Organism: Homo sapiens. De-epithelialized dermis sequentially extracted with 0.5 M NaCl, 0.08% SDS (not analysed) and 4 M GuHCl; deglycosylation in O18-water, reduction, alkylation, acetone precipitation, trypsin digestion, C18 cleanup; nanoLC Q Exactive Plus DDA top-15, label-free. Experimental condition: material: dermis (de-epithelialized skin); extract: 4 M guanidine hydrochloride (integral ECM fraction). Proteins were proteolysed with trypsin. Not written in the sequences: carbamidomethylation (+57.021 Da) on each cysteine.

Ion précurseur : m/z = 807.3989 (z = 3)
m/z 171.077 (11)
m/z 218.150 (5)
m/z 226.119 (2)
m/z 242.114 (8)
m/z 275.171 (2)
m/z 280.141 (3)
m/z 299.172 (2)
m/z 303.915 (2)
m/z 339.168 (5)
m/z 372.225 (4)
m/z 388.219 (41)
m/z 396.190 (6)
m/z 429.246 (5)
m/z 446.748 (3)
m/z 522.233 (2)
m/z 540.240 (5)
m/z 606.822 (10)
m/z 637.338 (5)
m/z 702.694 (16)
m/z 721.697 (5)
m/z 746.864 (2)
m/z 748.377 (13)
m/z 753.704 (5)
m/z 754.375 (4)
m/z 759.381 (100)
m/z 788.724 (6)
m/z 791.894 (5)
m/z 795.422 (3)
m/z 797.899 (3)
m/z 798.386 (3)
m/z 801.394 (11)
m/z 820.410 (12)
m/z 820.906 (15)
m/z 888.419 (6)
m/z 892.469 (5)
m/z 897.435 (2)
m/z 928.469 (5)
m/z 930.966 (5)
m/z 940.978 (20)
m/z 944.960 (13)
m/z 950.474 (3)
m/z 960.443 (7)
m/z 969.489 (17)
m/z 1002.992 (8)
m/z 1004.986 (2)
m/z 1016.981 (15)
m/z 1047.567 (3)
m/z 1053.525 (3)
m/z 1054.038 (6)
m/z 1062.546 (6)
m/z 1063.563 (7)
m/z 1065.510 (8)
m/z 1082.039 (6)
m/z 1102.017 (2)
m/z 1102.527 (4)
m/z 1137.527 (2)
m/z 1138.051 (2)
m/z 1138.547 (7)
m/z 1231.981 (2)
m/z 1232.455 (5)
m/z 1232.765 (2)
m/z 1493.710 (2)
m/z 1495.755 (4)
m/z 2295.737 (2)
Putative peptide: GSP(ox)GPAGP(ox)KGSPGEAGRP(ox)GEAGLP(ox)GAK
How sure: likely
Peak annotations: y(25) 3+ (759.381), y(4) (388.219), y(20) 2+ (940.978), y(21) 2+ (969.489), b(23) 2+ (1016.981), y(18) 2+ iso1 (820.906), y(16) 2+ (748.377), y(18) 2+ (820.410), parent-H2O 3+ (801.394), y(13) 2+ (606.822), AGP(ox) internal (242.114), b(22) 2+ (960.443), y(25) 2+ (1138.547), y(24) 2+ (1082.039), P(ox)GPAG internal (396.190), y(17) 2+ (791.894), y(24) 3+ (721.697), P(ox)GPA internal (339.168), y(10) (928.469), y(2) (218.150), b(7) (540.240), y(16) (1495.755), b(25) 2+ iso1 (1102.527), y(9)-NH3 (798.386), y(23) 2+ (1053.525), b(7)-H2O (522.233), y(22) 2+ (1004.986), b(26) 2+ (1137.527), GP(ox)K internal (299.172), b(17) 2+ (746.864), GPA internal (226.119), y(3) (275.171), b(25) 2+ (1102.017)